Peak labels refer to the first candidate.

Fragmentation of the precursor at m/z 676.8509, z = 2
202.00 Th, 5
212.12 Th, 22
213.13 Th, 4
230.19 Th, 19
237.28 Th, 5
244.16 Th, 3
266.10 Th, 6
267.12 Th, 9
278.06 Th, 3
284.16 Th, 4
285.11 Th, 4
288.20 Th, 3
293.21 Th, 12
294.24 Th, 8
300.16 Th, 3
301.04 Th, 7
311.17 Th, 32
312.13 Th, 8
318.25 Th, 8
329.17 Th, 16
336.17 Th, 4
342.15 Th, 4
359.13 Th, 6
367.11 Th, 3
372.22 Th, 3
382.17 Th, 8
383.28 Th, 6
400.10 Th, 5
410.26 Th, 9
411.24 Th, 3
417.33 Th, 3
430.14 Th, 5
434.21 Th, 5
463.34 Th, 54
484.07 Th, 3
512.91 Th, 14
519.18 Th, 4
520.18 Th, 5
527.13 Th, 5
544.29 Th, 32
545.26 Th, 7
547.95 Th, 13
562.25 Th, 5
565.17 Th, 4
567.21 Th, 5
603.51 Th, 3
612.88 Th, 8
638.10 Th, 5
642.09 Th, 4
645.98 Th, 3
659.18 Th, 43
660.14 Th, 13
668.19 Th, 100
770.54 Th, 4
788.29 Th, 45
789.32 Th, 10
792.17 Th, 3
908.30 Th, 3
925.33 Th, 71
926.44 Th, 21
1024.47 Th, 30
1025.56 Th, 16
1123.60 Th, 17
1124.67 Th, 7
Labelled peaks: a2 (202.00) | b2-H2O (212.12) | b2 (230.19) | y2 (288.20) | a3 (301.04) | b3-H2O (311.17) | b3 (329.17) | y3-NH3 (342.15) | y3 (359.13) | a4 (400.10) | b4-H2O (410.26) | y4 (430.14) | y8++ (463.34) | y9++ (512.91) | y5 (544.29) | y5 13C (545.26) | b5 (565.17) | y11++ (612.88) | y6 (659.18) | y6 13C (660.14) | parent-H2O++ (668.19) | y7 (788.29) | y7 13C (789.32) | y8-NH3 (908.30) | y8 (925.33) | y8 13C (926.44) | y9 (1024.47) | y9 13C (1025.56) | y10 (1123.60) | y10 13C (1124.67)
Candidate: QTVVHEDNAAIR 0.99
PTMs: none
Elemental formula: C56H93N19O20
Share of listed intensity explained: 78%
Bonds covered: 10 of 11
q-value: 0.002
Protein match: Large ribosomal subunit protein uL30 (rpmD, P19947)
Location: 33-44
Taxon: Bacillus subtilis
Neutral mass: 1351.687 Da
Residues whose order the peaks leave open: I11-R12

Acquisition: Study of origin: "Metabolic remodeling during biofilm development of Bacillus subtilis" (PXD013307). This one is from Bacillus subtilis subsp. subtilis NCIB 3610 = ATCC 6051 = DSM 10. Sample details: strain: NCIB 3610; material: pellicle biofilm cells; time: 28 h. The protease here was trypsin. Precursor fragmentation: HCD. Low-resolution MS/MS; allow 0.5 m/z on fragment masses.